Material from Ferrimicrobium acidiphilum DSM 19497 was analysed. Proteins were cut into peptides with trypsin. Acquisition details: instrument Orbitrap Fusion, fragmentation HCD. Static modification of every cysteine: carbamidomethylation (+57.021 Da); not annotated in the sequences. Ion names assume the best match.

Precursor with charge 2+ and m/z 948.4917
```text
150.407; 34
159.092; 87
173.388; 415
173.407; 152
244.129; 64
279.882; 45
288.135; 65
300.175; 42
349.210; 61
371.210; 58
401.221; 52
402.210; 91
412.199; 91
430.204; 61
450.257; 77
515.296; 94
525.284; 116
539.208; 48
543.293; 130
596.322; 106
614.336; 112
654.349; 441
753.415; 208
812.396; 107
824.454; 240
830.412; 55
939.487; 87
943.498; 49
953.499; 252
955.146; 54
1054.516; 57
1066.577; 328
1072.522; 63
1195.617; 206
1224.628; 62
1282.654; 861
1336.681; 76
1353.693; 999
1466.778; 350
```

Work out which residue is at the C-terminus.
Residue: lysine (K).

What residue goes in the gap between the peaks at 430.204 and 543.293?
Gap 113.089: leucine or isoleucine (L/I), residue mass 113.084.

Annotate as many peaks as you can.
y3 = 349.21, y4 = 450.26, y6 = 654.35, y7 = 753.42, y8 = 824.45, y9 = 953.50, y10 = 1066.58, y11 = 1195.62, y12 = 1282.65, y13 = 1353.69, y14 = 1466.78, b3 = 244.13, b4 = 430.20, b5 = 543.29, b6 = 614.34, b8 = 830.41, b9 = 943.50, b10 = 1072.52, y13-NH3 = 1336.68, b4-H2O = 412.20, b5-H2O = 525.28, b6-H2O = 596.32, b8-H2O = 812.40, b10-H2O = 1054.52, b12-H2O = 1224.63, a5 = 515.30, parent-H2O^2+ = 939.49, internal TW = 288.14, internal WLA = 371.21, internal TWL = 401.22, imm. W = 159.09

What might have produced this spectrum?
  AATWLASELEAVGFTTTK (prob. 99%)

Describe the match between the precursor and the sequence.
Error +0.6 ppm vs. calculated m/z 948.4911.

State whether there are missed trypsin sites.
No.

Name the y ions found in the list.
y3, y4, y6, y7, y8, y9, y10, y11, y12, y13 and y14.

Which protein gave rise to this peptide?
Peptidase M20 domain-containing protein 2 (abgB, A0A0D8FY09), residues 42 to 59.